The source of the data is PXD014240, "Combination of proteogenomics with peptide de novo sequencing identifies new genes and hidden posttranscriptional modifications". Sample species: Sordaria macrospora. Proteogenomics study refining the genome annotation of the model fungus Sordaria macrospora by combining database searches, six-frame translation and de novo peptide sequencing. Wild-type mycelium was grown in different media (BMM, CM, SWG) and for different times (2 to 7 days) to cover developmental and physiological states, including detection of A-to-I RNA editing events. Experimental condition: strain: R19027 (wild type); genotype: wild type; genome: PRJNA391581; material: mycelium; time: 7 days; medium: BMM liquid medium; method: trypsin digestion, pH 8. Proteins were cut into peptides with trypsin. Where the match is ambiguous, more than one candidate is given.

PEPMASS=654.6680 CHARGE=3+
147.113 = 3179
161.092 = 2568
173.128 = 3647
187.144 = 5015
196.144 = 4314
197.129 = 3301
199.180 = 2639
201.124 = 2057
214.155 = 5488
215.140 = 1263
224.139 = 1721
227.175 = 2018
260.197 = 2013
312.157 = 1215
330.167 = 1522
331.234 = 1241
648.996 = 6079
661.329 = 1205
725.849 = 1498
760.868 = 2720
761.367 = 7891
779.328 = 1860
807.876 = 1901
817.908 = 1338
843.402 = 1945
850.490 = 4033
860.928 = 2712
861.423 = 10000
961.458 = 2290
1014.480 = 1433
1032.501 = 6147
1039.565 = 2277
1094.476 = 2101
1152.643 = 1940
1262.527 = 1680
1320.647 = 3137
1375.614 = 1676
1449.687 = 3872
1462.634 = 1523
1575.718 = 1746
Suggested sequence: QISLAEMITDRDEEALK (prob. 0.90)
Formula: C82H140N22O31S
Calculated monoisotopic mass: 1960.9776 Da
Matched intensity: 32%
Source protein: Nucleosome assembly protein (SMACR_04506, A0A8S9A309)
Position in protein: 290-306
Species: Sordaria macrospora
Specificity: one end was not made by the enzyme
Order taken from the database: Q1-I2, S3-L4, M7-E14
Fragment assignments: y1 (147.11), a2 (214.16), b2-H2O (224.14), y2 (260.20), b3-NH3 (312.16), internal ITD (330.17), y3 (331.23), precursor-NH3+++ (649.00), y13++ (760.87), b14-NH3++ (807.88), y15++ (860.93), y11 (1320.65), y12 (1449.69)